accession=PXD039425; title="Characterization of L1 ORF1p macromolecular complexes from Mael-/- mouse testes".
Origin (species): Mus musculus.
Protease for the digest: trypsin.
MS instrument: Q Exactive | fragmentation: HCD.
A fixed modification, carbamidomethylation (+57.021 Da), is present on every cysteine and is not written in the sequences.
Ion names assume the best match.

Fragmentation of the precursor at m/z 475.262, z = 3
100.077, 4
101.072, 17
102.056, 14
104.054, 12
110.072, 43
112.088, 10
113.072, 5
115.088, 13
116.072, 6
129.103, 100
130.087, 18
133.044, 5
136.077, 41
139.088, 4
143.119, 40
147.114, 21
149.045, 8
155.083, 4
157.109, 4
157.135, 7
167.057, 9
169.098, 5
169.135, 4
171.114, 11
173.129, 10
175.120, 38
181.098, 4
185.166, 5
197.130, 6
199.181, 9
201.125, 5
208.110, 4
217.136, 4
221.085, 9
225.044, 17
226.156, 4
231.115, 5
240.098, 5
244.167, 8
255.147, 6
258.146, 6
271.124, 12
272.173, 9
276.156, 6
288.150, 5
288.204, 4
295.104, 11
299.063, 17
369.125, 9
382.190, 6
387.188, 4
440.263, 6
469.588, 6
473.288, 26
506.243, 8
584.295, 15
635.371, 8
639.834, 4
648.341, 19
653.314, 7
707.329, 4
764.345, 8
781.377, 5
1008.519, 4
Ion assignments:
m/z 129.10: y(1)-18
m/z 147.11: y(1)
m/z 648.34: y(10)^2
m/z 130.09: y(1)-17
m/z 101.07: imm Q
m/z 102.06: imm E
m/z 104.05: imm M
m/z 112.09: imm R-17
m/z 635.37: y(5)
m/z 469.59: precursor-17^3
m/z 639.83: y(10)-17^2
m/z 1008.52: y(8)
Top hit: KMRPFEGFQRK (90%)
Formula: C64H102N20O15S | Monoisotopic mass: 1422.7554 Da | Intensity explained: 31% | Protein: Heterogeneous nuclear ribonucleoprotein U-like protein 1 (Hnrnpul1, Q8VDM6) | Location: 518-528 | Species: Mus musculus | Residues the ladder does not order: M2-R3, P4-E6, G7-R10